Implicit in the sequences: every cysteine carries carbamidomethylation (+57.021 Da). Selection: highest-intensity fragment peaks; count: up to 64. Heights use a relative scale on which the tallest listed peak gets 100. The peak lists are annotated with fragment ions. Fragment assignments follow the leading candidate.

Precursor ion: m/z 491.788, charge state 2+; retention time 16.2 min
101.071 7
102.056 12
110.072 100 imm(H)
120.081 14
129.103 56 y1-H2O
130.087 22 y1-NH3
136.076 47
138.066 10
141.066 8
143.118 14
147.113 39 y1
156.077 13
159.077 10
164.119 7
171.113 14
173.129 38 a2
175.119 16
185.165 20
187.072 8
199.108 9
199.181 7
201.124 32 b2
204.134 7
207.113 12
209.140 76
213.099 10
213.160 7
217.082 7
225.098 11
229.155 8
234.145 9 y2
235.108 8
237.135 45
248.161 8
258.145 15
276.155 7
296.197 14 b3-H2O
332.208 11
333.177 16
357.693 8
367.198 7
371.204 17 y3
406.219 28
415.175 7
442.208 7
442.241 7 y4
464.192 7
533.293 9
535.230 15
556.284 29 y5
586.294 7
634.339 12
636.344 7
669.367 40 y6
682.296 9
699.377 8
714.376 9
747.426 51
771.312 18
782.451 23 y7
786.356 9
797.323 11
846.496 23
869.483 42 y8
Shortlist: {"ISIINAHSK": "99%"}
Calculated mass: 981.5607 Da; Bonds covered: 8 of 8; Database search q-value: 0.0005; Observed mass: 981.561 Da; Order taken from the database: none

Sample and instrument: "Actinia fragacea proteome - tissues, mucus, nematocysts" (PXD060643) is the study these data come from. In terms of species, the sample is from Actinia fragacea. Recorded for this sample: extract: SDT buffer protein extract, trypsin digest. The protease used was trypsin. Instrument = Q Exactive HF; fragmentation = HCD.